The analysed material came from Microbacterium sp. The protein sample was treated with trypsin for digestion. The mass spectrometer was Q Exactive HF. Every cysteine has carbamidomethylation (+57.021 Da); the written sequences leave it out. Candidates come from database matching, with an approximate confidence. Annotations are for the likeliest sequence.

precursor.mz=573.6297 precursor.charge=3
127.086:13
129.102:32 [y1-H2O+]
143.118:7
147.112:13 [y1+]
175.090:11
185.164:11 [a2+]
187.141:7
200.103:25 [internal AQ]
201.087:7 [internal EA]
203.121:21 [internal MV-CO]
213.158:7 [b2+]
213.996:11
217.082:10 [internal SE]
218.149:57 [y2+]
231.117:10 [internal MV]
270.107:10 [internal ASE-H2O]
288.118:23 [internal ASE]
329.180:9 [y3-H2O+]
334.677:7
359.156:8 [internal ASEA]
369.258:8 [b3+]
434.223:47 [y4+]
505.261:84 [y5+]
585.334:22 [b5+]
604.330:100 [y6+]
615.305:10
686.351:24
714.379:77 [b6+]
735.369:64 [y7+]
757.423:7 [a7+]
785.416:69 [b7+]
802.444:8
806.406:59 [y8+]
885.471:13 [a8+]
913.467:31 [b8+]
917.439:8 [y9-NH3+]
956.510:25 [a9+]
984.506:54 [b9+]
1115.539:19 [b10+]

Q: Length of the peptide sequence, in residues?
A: The peptide has 16 residues.

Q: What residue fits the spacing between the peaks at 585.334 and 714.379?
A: Difference 129.045, in line with glutamate (E) (residue mass 129.043).

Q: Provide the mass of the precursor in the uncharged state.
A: Applying (m/z − 1.00728) × 3 yields 1717.867 Da.

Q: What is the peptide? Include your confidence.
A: VLRSEEAQAMVASEAK
Certainty: almost certain, 99%

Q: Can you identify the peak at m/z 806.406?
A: That's y8+ at m/z 806.406, in other words the last 8 residues (AMVASEAK), charge 1+.